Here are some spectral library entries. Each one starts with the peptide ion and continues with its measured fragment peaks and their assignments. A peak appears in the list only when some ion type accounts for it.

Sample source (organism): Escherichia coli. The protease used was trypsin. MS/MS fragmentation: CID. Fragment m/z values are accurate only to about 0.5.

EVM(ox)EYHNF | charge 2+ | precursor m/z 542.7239
<peaks>
533.9/100% <prec-H2O++>
478.3/7% <y(7)++>
709.2/6% <y(5)>
358.2/6% <b(3)-H2O>
428.8/5% <y(6)++>
417.2/5% <y(3)>
487.1/5% <b(4)-H2O>
580.2/5% <y(4)>
710.3/3% <y(5) isotope>
650.2/3% <b(5)-H2O>
856.3/2% <y(6)>
581.2/1% <y(4) isotope>
488.3/1% <b(4)-H2O isotope>
</peaks>
Probability correct: 99%